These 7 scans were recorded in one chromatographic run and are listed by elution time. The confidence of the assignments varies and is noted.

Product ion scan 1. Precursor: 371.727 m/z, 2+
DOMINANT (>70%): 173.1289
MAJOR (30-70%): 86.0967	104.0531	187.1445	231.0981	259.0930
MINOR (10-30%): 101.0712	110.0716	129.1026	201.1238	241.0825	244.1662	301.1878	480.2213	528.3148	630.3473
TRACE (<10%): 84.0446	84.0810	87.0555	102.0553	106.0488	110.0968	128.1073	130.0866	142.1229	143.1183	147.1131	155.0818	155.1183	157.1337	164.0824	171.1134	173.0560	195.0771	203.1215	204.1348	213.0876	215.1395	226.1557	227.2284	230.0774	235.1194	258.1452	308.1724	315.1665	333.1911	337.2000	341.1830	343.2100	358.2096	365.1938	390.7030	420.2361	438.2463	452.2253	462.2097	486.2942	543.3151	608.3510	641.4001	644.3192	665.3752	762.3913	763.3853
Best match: TIGINPK 0.75
Peak identities: K-NH3 immonium = 84.0810, L/I immonium = 86.0967, N immonium = 87.0555, y1-H2O = 129.1026, y1-NH3 = 130.0866, y1 = 147.1131, a2 = 187.1445, b2 = 215.1395, y2-H2O = 226.1557, y2 = 244.1662, y3-NH3 = 341.1830, y3 = 358.2096, y5 = 528.3148, y6 = 641.4001

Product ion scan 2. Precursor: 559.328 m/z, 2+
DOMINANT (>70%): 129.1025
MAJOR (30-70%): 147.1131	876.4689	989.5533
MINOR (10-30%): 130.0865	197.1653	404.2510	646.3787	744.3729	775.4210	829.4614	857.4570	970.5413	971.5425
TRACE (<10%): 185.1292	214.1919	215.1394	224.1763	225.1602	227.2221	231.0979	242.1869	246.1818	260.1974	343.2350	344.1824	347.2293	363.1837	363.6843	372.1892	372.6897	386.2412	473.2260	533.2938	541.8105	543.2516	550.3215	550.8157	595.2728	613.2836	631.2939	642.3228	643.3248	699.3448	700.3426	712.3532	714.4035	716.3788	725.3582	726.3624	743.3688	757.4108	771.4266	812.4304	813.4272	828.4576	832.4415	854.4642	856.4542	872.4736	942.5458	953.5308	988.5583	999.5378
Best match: KLTGIEETVK 0.75
Peak identities: y1-H2O = 129.1025, y1-NH3 = 130.0865, y1 = 147.1131, a2 = 214.1919, int LT = 215.1394, b2-H2O = 224.1763, b2-NH3 = 225.1602, int ET = 231.0979, b2 = 242.1869, y2 = 246.1818, b3 = 343.2350, y3 = 347.2293, int IEET = 473.2260, p-H2O^2 = 550.3215, p-NH3^2 = 550.8157, y7-H2O = 757.4108, b7 = 771.4266, y7 = 775.4210, b8-H2O = 854.4642, b8 = 872.4736, y8 = 876.4689, b9-H2O = 953.5308, b9 = 971.5425, y9 = 989.5533
Probably mixed in: REQEVTLLK (2+, m/z 558.33): y2 = 260.1974, b4 = 543.2516, b5 = 642.3228, b6 = 743.3688, b7 = 856.4542

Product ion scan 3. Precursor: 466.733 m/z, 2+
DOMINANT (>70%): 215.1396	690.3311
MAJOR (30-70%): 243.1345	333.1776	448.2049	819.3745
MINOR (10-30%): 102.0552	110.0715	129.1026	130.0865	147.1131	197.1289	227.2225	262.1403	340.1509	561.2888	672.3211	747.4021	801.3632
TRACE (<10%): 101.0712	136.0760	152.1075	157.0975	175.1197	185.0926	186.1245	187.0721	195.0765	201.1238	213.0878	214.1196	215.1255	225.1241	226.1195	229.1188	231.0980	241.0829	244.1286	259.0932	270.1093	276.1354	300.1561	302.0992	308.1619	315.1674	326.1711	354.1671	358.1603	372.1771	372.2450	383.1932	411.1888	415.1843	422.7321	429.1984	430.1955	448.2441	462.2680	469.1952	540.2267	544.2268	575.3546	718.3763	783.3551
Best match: LEELDADK 0.99
Share of listed intensity explained: 81% | Bond coverage: 7 of 7 | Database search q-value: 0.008
Peak identities: E immonium = 102.0552, y1-H2O = 129.1026, y1-NH3 = 130.0865, y1 = 147.1131, int DA = 187.0721, int LD-CO = 201.1238, a2 = 215.1396, b2-H2O = 225.1241, int LD = 229.1188, int EE-CO = 231.0980, int EE-H2O = 241.0829, b2 = 243.1345, y2-H2O = 244.1286, int EE = 259.0932, y2 = 262.1403, int LDA = 300.1561, int DAD = 302.0992, y3-H2O = 315.1674, y3 = 333.1776, int ELD-H2O = 340.1509, b3-H2O = 354.1671, int ELD = 358.1603, b3 = 372.1771, int LDAD = 415.1843, int ELDA = 429.1984, y4-H2O = 430.1955, y4 = 448.2049, y5 = 561.2888, y6-H2O = 672.3211, y6 = 690.3311, y7-H2O = 801.3632, y7 = 819.3745

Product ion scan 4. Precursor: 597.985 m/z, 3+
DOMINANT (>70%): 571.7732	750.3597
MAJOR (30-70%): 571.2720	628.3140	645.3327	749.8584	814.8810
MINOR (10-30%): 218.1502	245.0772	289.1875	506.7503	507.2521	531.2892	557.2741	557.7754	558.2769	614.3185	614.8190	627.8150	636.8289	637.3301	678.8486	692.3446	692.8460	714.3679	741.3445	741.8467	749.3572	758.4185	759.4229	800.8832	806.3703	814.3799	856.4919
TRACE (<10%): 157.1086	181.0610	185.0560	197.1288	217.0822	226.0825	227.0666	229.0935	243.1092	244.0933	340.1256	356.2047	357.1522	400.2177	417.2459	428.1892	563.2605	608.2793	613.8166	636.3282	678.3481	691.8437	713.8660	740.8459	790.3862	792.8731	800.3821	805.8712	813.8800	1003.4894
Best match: VAHEGNLSQPSLGINQK 0.55
Peak identities: b6 = 608.2793, b13-H2O^2 = 636.8289, b13-H2O^2+i = 637.3301, y7 = 759.4229, b8-H2O = 790.3862, y8 = 856.4919
Probably mixed in: RQAQQERDELQDEINNQAAK (4+, m/z 596.80): y2 = 218.1502, y3 = 289.1875, b3 = 356.2047, y4 = 417.2459, y5 = 531.2892, y6 = 645.3327, y7 = 758.4185

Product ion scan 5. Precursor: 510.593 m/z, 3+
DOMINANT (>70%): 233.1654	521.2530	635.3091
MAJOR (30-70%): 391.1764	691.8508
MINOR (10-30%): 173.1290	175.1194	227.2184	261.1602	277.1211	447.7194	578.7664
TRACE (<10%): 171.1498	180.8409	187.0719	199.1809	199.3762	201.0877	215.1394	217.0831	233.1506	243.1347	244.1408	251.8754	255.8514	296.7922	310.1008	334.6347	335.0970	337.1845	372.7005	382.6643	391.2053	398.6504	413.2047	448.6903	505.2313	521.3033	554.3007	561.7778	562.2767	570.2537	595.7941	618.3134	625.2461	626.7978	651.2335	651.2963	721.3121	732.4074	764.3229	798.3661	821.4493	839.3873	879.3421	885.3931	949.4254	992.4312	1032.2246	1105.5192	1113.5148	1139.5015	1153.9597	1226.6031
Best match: unknown

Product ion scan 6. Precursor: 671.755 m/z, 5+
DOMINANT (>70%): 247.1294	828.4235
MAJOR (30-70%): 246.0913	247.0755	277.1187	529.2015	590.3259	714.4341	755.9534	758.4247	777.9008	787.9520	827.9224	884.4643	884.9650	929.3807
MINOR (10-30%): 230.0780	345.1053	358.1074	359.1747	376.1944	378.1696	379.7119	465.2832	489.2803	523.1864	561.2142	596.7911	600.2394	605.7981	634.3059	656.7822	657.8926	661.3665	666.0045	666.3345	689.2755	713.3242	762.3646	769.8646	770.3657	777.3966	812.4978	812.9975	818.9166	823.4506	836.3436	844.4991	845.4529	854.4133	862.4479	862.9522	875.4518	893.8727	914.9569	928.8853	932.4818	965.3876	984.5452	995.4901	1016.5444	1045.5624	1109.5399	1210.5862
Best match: not identified

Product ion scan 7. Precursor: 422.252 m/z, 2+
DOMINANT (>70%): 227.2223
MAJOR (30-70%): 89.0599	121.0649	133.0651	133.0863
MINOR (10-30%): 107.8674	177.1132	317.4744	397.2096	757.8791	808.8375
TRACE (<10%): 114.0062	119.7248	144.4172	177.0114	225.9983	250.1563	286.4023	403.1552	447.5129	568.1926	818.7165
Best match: no confident match

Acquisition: Organism(s): Danio rerio. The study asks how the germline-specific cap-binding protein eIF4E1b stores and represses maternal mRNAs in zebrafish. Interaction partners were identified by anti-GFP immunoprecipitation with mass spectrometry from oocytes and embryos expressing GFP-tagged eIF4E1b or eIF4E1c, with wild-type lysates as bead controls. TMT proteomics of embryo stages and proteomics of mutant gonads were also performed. Enzymatic digestion was performed using trypsin. Peptides were fragmented with HCD.